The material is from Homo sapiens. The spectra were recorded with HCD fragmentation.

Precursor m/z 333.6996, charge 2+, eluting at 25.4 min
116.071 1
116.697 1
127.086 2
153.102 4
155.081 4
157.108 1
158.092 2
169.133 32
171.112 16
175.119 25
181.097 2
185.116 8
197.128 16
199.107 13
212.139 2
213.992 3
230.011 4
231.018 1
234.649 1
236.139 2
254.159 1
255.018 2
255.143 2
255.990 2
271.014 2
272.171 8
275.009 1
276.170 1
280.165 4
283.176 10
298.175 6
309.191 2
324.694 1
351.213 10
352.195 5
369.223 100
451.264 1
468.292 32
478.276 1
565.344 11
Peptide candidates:
1. TPVPPR	firm
Theoretical neutral mass: 665.3861 Da; Error: -2.1 ppm; Intensity explained: 87%; Cleavages seen: 5 of 5; Order not shown by the fragments: none
Fragment assignments:
* 175.119 = y1
* 272.171 = y2
* 369.223 = y3
* 468.292 = y4
* 234.649 = y4²⁺
* 565.344 = y5
* 283.176 = y5²⁺
* 199.107 = b2
* 298.175 = b3
* 157.108 = y1-H2O
* 158.092 = y1-NH3
* 254.159 = y2-H2O
* 255.143 = y2-NH3
* 351.213 = y3-H2O
* 352.195 = y3-NH3
* 451.264 = y4-NH3
* 181.097 = b2-H2O
* 280.165 = b3-H2O
* 171.112 = a2
* 324.694 = precursor-H2O²⁺
* 169.133 = int PV-CO
* 197.128 = int PV